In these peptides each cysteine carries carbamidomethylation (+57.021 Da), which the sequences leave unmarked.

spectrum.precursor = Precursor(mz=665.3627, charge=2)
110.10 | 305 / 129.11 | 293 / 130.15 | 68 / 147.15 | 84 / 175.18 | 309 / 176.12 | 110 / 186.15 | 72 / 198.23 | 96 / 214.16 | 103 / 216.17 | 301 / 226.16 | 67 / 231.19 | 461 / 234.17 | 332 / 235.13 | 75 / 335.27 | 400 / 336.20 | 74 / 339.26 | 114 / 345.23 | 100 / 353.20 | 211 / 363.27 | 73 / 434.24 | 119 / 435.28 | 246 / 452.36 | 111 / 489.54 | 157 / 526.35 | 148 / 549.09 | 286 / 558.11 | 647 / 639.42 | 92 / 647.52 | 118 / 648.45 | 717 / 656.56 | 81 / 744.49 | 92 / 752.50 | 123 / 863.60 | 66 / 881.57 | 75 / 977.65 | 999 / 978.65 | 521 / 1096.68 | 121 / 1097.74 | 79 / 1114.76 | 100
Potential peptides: {"SKHPQLLYESK": "99%"}
Molecular formula: C60H96N16O18
Precursor error: +1.5 ppm
Explained intensity: 65%
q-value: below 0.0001
From protein: Casein kinase I (Q6QNM1)
Organism: Toxoplasma gondii
Neutral mass: 1328.711 Da
Peak labels:
110.10 | 305 "imm. H" / 129.11 | 293 "y1-H2O" / 130.15 | 68 "unassigned" / 147.15 | 84 "y1" / 175.18 | 309 "unassigned" / 176.12 | 110 "unassigned" / 186.15 | 72 "unassigned" / 198.23 | 96 "b2-H2O" / 214.16 | 103 "unassigned" / 216.17 | 301 "b2" / 226.16 | 67 "unassigned" / 231.19 | 461 "unassigned" / 234.17 | 332 "y2" / 235.13 | 75 "unassigned" / 335.27 | 400 "b3-H2O" / 336.20 | 74 "unassigned" / 339.26 | 114 "unassigned" / 345.23 | 100 "y3-H2O" / 353.20 | 211 "b3" / 363.27 | 73 "y3" / 434.24 | 119 "unassigned" / 435.28 | 246 "unassigned" / 452.36 | 111 "unassigned" / 489.54 | 157 "y8^2" / 526.35 | 148 "y4" / 549.09 | 286 "b9^2 or y9-H2O^2" / 558.11 | 647 "y9^2" / 639.42 | 92 "y5" / 647.52 | 118 "unassigned" / 648.45 | 717 "unassigned" / 656.56 | 81 "precursor-H2O^2" / 744.49 | 92 "unassigned" / 752.50 | 123 "y6" / 863.60 | 66 "y7-NH3" / 881.57 | 75 "unassigned" / 977.65 | 999 "y8" / 978.65 | 521 "y8 13C" / 1096.68 | 121 "b9" / 1097.74 | 79 "unassigned" / 1114.76 | 100 "y9"

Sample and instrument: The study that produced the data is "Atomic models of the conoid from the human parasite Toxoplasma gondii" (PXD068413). Species: Toxoplasma gondii. Protease for the digest: trypsin. Spectra from Orbitrap Eclipse. Fragment m/z values are accurate only to about 0.5.